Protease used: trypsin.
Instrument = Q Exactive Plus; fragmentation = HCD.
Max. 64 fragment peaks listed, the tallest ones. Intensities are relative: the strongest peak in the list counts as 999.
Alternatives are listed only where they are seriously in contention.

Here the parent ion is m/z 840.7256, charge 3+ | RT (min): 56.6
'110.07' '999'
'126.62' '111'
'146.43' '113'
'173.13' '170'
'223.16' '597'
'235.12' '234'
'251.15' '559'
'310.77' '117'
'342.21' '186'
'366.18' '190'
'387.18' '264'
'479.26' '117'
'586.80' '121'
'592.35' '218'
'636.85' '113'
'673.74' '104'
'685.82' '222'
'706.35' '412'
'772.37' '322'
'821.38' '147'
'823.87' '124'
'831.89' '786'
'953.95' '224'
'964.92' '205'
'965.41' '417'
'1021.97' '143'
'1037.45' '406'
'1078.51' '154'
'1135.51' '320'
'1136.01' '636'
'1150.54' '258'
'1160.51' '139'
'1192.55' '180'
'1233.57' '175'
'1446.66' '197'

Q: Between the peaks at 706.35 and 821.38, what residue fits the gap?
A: Delta = 115.03; match: aspartate (D) (residue mass 115.03).

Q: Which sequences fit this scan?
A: HLDLIYNFGC[+57.0215]HLTDDYRPGVD (very high)

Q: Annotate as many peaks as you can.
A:
- Imm-H, 110.07
- a2, 223.16
- b2, 251.15
- b3, 366.18
- y4, 387.18
- b4, 479.26
- b5, 592.35
- b11^2+, 685.82
- y6, 706.35
- y7, 821.38
- y16^2+, 964.92
- y9, 1037.45
- y19^2+, 1135.51
- b19-NH3^2+, 1136.01
- y10, 1150.54
- b10, 1233.57

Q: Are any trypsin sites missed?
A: No missed cleavages.

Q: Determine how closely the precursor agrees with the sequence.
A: The calculated value is m/z 840.7253, and the resulting error is +0.4 ppm.

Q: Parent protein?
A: Death domain-associated protein 6 (DAXX, Q9UER7), residues 329 to 349.